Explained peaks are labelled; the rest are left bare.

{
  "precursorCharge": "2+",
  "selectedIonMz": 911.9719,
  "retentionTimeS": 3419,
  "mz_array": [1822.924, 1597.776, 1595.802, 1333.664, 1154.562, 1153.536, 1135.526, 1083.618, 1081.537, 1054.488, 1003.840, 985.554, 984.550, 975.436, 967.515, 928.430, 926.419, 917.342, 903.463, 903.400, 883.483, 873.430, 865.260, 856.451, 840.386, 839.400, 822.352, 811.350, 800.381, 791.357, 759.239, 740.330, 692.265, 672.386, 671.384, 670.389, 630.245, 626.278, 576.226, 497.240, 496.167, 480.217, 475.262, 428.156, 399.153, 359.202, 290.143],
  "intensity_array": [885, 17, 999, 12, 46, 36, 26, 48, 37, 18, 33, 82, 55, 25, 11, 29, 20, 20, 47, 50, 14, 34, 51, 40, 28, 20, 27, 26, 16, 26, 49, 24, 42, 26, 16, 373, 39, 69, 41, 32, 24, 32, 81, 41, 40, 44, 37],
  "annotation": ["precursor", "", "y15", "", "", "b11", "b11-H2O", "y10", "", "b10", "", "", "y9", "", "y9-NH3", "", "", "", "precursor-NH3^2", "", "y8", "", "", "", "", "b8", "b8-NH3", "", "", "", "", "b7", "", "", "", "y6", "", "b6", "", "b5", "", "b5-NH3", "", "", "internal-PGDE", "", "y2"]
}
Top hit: INPGDENVTNVPVIADR
Confidence: 99%
Modified residues: none | Calculated monoisotopic mass: 1821.9221 Da | Error: +3.9 ppm | Intensity explained: 74% | Backbone bonds with an ion: 9 of 16 | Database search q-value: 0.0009 | From protein: TonB-linked outer membrane protein, SusC/RagA family (SAMN05444388_11091, A0A1M5SQC9) | Position in protein: 1119-1135 | Organism: Flavobacterium johnsoniae | Cleavage: one end was not made by the enzyme

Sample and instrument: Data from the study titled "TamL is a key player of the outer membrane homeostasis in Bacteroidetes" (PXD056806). Taxonomy: Flavobacterium johnsoniae. Experimental condition: medium: CYE medium. Digested with trypsin. Analysis was carried out on timsTOF Pro.